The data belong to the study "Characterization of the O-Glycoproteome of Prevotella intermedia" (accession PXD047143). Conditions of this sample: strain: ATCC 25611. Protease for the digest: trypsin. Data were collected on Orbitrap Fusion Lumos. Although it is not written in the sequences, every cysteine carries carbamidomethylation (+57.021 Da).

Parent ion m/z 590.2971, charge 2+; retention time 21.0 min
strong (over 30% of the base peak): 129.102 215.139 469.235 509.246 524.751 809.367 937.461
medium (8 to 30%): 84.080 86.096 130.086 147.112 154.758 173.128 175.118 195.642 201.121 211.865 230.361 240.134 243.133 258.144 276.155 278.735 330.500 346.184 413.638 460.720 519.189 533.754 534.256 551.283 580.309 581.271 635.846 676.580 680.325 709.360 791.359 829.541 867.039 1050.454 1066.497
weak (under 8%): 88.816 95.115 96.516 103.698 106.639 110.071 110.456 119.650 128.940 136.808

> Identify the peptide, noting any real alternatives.
1. LEKEEQFEK (confidence 0.99)

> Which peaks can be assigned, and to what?
84.080 imm K-17
86.096 imm L/I
129.102 y1-18
130.086 y1-17
147.112 y1
215.139 a2
243.133 b2
258.144 y2-18
276.155 y2
460.720 y7-17^2+
469.235 y7^2+
524.751 y8-18^2+
533.754 y8^2+
534.256 y4-17
551.283 y4
680.325 y5
791.359 y6-18
809.367 y6
937.461 y7
1066.497 y8

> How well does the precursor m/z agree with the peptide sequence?
Computed m/z 590.2982, giving -1.9 ppm error.

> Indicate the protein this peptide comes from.
Pyrophosphate--fructose 6-phosphate 1-phosphotransferase (pfp, A0A2M8TLD3), residues 144 to 152.

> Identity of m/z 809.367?
m/z: 809.367 | Ion: y6 | Description: the last 6 residues (EEQFEK), charge 1+